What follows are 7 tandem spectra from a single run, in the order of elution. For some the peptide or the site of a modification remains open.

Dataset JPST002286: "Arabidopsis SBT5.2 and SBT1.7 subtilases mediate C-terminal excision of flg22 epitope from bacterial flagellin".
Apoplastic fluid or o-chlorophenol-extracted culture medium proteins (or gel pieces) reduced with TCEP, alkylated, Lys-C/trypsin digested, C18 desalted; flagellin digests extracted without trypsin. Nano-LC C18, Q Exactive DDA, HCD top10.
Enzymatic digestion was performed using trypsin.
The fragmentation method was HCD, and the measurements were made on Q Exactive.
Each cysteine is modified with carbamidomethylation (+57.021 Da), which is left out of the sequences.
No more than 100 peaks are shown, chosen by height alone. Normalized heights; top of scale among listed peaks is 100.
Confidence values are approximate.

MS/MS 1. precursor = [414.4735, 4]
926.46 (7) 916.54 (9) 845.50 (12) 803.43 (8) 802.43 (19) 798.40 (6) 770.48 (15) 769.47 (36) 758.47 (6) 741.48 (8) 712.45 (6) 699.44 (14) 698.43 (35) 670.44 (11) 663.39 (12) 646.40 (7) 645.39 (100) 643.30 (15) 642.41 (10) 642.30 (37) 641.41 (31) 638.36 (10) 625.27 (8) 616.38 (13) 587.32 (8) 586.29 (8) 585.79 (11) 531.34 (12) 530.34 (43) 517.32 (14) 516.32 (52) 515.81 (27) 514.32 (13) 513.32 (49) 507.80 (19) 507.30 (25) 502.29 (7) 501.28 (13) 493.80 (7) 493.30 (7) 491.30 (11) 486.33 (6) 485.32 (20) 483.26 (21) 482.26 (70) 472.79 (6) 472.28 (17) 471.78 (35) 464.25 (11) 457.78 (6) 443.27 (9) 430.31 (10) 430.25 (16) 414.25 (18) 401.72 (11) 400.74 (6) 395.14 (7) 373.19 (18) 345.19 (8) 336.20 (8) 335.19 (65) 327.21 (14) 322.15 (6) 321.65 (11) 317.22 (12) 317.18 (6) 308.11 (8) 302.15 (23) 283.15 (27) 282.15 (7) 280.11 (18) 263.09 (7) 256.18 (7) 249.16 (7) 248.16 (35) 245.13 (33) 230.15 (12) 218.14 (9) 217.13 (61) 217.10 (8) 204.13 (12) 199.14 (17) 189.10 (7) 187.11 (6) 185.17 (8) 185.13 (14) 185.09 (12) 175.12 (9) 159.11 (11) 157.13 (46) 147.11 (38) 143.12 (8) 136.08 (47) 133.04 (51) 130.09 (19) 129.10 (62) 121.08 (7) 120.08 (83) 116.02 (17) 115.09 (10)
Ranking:
1. RVASVKPFGACFSTK (firm, 99%)
Molecular formula: C74H119N21O20S
Precursor mass error: -0.7 ppm
Share of listed intensity explained: 47%
Order not shown by the fragments: R1-V2, S4-V5, P7-F8
Labelled peaks:
* 120.08 = Imm-F
* 482.26 = y4
* 335.19 = y3
* 129.10 = y1-H2O
* 133.04 = Imm-C(cam)
* 513.32 = b5
* 147.11 = y1
* 642.30 = y5
* 248.16 = y2
* 471.78 = b9++
* 641.41 = b6
* 507.30 = b10++
* 302.15 = PFG internal
* 483.26 = y4 M+1
* 485.32 = a5
* 130.09 = y1-NH3
* 507.80 = b10++ M+1
* 373.19 = PFGA internal
* 472.28 = b9++ M+1
* 430.25 = KPFG internal
* 643.30 = y5 M+1
* 327.21 = b3
* 514.32 = b5 M+1
* 230.15 = y2-H2O
* 321.65 = y5++
* 464.25 = y4-H2O
* 642.41 = b6 M+1
* 443.27 = b8++
* 336.20 = y3 M+1
* 587.32 = b11++
* 625.27 = y5-NH3
* 395.14 = CFS internal
* 249.16 = y2 M+1
* 121.08 = Imm-F M+1
* 256.18 = b2
* 322.15 = y5++ M+1
* 472.79 = b9++ M+2
* 317.18 = y3-H2O
* 486.33 = a5 M+1

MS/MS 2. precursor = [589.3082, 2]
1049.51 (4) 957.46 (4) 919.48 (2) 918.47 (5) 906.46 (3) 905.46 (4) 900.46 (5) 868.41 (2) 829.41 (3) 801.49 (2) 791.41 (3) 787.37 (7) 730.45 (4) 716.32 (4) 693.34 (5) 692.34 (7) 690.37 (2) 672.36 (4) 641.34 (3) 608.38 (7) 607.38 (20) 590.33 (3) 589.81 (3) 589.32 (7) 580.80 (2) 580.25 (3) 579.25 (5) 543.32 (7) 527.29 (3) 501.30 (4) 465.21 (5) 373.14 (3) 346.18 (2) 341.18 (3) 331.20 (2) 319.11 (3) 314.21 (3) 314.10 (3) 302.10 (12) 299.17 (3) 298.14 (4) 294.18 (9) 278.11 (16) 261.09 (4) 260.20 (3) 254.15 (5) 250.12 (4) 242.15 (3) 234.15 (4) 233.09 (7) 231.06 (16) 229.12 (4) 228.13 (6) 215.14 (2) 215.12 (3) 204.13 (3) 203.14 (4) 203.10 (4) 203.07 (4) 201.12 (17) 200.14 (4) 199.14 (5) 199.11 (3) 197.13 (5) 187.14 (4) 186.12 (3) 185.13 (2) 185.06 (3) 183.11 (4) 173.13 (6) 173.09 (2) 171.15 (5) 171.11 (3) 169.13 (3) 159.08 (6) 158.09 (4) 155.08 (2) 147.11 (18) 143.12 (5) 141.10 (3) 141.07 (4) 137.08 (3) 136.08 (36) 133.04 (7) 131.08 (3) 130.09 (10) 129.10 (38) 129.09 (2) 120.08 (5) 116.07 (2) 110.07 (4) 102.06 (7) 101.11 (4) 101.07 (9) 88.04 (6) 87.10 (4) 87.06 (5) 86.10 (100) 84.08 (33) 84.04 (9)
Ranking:
1. GTLNVLNSCAK selected as M+1 (good, 85%)
2. KMDLTAEELK (speculative, 10%)
Molecular formula: C48H85N15O17S
Share of listed intensity explained: 42%
Order not shown by the fragments: G1-T2, S8-A10
Labelled peaks (first sequence):
* 86.10 = Imm-L/I
* 129.10 = y1-H2O
* 84.08 = Imm-K-NH3
* 147.11 = y1
* 201.12 = y2-NH3
* 130.09 = y1-NH3
* 692.34 = y6
* 133.04 = Imm-C(cam)
* 159.08 = b2
* 87.06 = Imm-N
* 693.34 = y6 M+1
* 579.25 = y5
* 465.21 = y4
* 254.15 = b3-H2O
* 141.07 = b2-H2O
* 87.10 = Imm-L/I M+1
* 101.11 = Imm-K
* 200.14 = y2-H2O
* 905.46 = y8
* 131.08 = a2
* 791.41 = y7
* 319.11 = SCA internal

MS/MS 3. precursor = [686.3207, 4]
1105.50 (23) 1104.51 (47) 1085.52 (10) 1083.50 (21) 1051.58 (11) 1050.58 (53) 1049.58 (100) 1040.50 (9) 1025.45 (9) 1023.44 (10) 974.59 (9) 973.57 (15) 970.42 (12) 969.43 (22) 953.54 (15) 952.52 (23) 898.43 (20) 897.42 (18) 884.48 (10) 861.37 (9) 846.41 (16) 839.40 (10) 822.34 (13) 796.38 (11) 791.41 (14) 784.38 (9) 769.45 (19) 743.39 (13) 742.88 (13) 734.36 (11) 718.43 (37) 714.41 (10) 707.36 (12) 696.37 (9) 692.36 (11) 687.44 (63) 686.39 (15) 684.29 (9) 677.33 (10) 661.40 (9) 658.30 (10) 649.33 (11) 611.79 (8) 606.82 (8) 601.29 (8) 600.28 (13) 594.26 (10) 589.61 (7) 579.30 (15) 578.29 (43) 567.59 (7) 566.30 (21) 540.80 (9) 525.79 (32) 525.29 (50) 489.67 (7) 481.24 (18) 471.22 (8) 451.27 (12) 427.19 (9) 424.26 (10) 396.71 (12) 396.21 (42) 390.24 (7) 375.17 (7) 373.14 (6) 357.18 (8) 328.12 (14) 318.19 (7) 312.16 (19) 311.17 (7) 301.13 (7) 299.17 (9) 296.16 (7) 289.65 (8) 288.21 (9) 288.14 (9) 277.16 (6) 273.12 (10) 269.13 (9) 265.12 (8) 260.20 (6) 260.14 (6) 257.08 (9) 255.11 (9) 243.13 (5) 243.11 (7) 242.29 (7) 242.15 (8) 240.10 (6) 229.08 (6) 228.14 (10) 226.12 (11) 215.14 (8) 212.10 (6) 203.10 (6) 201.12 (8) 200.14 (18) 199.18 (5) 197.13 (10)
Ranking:
1. GFYTHDTFM[+15.9949]AAANSYPSFGASISKR (firm, 99%)
Molecular formula: C123H176N32O38S
Precursor mass error: -0.3 ppm
Share of listed intensity explained: 31%
Order not shown by the fragments: G1-T7, M9-A10, N13-S14, S17-F18, A20-I22, S23-R25
Labelled peaks:
* 1049.58 = y10
* 1050.58 = y10 M+1
* 525.29 = y10++
* 718.43 = y7
* 525.79 = y10++ M+1
* 952.52 = y9
* 969.43 = b8
* 743.39 = y14++ M+1
* 822.34 = b7
* 742.88 = y14++
* 707.36 = y13++
* 1051.58 = y10 M+2
* 734.36 = y14-NH3++
* 273.12 = ANS internal
* 594.26 = b10++
* 661.40 = y6
* 255.11 = ANS-H2O internal
* 606.82 = y11++
* 390.24 = y3
* 318.19 = y9+++

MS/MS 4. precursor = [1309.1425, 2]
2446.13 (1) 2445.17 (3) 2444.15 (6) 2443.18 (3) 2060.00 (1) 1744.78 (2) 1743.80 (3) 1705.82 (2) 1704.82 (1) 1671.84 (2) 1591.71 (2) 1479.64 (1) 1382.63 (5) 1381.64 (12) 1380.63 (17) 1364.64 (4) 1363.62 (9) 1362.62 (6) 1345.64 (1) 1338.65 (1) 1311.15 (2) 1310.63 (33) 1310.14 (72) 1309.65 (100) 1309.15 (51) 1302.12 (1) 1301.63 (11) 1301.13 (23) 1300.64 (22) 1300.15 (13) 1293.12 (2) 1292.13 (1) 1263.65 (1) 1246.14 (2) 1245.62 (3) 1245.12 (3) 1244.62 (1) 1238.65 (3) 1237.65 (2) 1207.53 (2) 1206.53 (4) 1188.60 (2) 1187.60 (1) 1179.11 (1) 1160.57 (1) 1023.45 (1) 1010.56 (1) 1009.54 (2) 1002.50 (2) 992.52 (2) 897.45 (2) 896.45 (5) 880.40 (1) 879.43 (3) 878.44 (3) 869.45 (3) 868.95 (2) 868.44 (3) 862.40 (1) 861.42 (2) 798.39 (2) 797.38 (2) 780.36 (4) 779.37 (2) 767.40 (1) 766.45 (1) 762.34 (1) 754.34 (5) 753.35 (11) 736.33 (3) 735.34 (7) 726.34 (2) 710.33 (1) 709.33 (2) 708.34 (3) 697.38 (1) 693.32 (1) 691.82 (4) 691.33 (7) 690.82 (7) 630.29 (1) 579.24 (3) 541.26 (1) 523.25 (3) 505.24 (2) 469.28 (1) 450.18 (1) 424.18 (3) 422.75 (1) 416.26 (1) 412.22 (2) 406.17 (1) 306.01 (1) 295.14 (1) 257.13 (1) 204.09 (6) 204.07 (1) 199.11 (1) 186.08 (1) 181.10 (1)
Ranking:
1. ENPTVNAAVILDGSPVTADFRCDR (good, 90%)
Molecular formula: C110H177N33O39S
Precursor mass error: +3.9 ppm
Share of listed intensity explained: 39%
Protein: Protease inhibitor (At2g38870, Q9ZV18)
Order not shown by the fragments: P3-V5, N6-A7, L11-D12, G13-D19, F20-R21, C22-D23
Labelled peaks:
* 1301.13 = precursor-H2O++ M+2
* 1300.64 = precursor-H2O++ M+1
* 1380.63 = y12
* 1300.15 = precursor-H2O++
* 1381.64 = y12 M+1
* 753.35 = y5
* 1301.63 = precursor-H2O++ M+3
* 1363.62 = y12-NH3
* 735.34 = y5-H2O
* 690.82 = y12++
* 691.33 = y12++ M+1
* 1362.62 = y12-H2O
* 1382.63 = y12 M+2
* 896.45 = b9
* 691.82 = y12++ M+2
* 780.36 = b8-NH3
* 2443.18 = b23
* 879.43 = b9-NH3
* 1245.12 = y23++ M+1
* 1245.62 = y23++ M+2
* 579.24 = DFRC internal
* 708.34 = b7-H2O
* 424.18 = b4-H2O
* 523.25 = b5-H2O
* 878.44 = b9-H2O
* 779.37 = b8-H2O
* 726.34 = b7
* 797.38 = b8
* 1009.54 = b10
* 992.52 = b10-NH3
* 861.42 = y15++
* 1237.65 = b12
* 1705.82 = y15-NH3 M+1
* 897.45 = b9 M+1
* 1591.71 = y14-NH3
* 412.22 = NPTV internal
* 1704.82 = y15-NH3
* 2060.00 = y19-NH3
* 257.13 = NAA internal
* 1244.62 = y23++
* 1023.45 = y8-NH3
* 181.10 = PT-H2O internal
* 1187.60 = y22++
* 541.26 = b5
* 450.18 = y3
* 199.11 = PT internal

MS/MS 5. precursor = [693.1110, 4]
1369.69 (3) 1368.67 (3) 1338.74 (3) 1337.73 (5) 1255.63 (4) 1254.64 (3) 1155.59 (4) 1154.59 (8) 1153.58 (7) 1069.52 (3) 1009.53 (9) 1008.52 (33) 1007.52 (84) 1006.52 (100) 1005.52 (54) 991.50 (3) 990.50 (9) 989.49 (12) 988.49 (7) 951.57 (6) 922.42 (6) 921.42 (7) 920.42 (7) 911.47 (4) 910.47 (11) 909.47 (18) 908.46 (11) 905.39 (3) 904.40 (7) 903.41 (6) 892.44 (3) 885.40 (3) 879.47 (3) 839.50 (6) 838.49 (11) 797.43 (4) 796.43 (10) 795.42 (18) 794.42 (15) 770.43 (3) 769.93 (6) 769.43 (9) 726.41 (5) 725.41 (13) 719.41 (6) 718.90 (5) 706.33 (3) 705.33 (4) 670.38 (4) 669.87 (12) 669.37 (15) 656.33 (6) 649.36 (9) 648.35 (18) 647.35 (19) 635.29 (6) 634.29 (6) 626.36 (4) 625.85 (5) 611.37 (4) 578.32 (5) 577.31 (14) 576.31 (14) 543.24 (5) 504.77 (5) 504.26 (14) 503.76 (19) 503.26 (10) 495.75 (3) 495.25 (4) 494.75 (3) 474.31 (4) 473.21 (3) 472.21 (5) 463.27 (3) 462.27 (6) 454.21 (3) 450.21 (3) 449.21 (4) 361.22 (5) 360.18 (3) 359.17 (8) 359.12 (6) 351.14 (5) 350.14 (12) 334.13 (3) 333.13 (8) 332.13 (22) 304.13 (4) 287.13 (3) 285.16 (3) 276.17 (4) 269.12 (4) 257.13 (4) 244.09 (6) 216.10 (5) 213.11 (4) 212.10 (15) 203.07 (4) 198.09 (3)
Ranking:
1. AINEDILDQGYTVSGNQLINHLSVR (firm, 99%)
Molecular formula: C119H193N35O41
Precursor mass error: +2.0 ppm
Share of listed intensity explained: 15%
Protein: Secreted protein (PSPTO_4030, Q87XZ0)
Order not shown by the fragments: A1-D5, L7-Q9, G15-Q17, S23-R25
Labelled peaks:
* 669.37 = y12++
* 725.41 = y6
* 669.87 = y12++ M+1
* 838.49 = y7
* 769.43 = y14++
* 951.57 = y8
* 719.41 = y13++ M+1
* 839.50 = y7 M+1
* 656.33 = b6
* 769.93 = y14++ M+1
* 1337.73 = y12
* 625.85 = y11++
* 361.22 = y3
* 718.90 = y13++
* 726.41 = y6 M+1
* 543.24 = b5
* 611.37 = y5
* 626.36 = y11++ M+1
* 474.31 = y4
* 1338.74 = y12 M+1
* 879.47 = y16++
* 1069.52 = b10
* 770.43 = y14++ M+2

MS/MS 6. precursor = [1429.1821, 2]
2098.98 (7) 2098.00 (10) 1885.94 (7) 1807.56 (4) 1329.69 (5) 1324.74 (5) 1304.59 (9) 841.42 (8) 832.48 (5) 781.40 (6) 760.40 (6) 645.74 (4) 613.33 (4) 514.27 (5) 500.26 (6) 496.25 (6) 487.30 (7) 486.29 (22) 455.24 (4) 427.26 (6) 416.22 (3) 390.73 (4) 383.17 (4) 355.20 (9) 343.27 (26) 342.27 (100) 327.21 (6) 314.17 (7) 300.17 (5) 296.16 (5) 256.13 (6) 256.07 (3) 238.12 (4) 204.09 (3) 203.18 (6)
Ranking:
1. EIALWFPDGPVNWQSSVHPWVYET (tentative, 60%)
Labelled peaks:
* 2098.00 = y18
* 314.17 = b3
* 760.40 = b6
* 427.26 = b4
* 296.16 = b3-H2O
* 613.33 = b5

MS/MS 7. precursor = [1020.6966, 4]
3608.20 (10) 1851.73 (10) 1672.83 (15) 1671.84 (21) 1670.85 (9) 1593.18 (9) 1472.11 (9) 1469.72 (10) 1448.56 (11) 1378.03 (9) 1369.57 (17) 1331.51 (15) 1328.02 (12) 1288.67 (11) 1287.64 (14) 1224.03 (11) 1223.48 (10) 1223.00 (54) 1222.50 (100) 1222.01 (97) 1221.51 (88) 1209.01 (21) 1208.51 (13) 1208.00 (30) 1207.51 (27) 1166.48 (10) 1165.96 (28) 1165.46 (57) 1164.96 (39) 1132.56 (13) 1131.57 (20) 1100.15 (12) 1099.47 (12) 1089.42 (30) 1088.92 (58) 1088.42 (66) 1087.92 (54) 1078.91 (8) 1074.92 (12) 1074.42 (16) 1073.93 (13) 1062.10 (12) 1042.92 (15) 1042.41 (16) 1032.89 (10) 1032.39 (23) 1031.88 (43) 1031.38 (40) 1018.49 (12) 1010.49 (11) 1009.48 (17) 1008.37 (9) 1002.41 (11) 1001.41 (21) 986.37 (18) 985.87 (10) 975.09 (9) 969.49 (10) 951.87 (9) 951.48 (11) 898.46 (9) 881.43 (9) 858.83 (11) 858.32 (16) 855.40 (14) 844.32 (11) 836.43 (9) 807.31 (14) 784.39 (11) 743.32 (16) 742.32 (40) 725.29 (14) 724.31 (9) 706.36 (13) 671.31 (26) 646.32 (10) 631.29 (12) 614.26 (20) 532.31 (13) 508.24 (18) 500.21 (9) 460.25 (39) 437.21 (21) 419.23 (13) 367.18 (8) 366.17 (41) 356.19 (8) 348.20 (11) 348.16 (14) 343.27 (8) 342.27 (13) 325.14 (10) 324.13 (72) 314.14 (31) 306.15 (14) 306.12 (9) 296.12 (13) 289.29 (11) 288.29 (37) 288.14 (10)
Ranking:
1. DAHPSTYGGDGGTDCSHWCLPGLPDTWNQLLYAALSM[+15.9949] (good, 90%)
Molecular formula: C177H255N47O59S3
Precursor mass error: +0.3 ppm
Share of listed intensity explained: 55%
Order not shown by the fragments: D1-H3, P4-D10, G11-D14, C15-H17, W18-C19, P21-G22, P24-T26, W27-L30, L35-M37
Labelled peaks:
* 1222.50 = b23++ M+2
* 1222.01 = b23++ M+1
* 1221.51 = b23++
* 324.13 = b3
* 1165.46 = b22++ M+1
* 1087.92 = b20++
* 1223.00 = b23++ M+3
* 1031.88 = b19++ M+1
* 366.17 = y3
* 1031.38 = b19++
* 742.32 = PDTWNQ internal
* 1164.96 = b22++
* 314.14 = PDT internal
* 1165.96 = b22++ M+2
* 671.31 = y6
* 1032.39 = b19++ M+2
* 1001.41 = b10
* 437.21 = y4
* 614.26 = PDTWN internal
* 508.24 = y5
* 858.32 = b17++
* 743.32 = PDTWNQ internal M+1
* 1331.51 = b14
* 306.15 = YAA internal
* 348.16 = y3-H2O
* 296.12 = b6-H2O++
* 419.23 = LYAA internal
* 1099.47 = b30+++
* 348.20 = LYA internal
* 784.39 = y7
* 1002.41 = b10 M+1
* 1032.89 = b19++ M+3
* 325.14 = b3 M+1
* 306.12 = b3-H2O
* 1378.03 = b26++
* 500.21 = PDTW internal
* 1078.91 = b20-H2O++
* 356.19 = NQL internal
* 367.18 = y3 M+1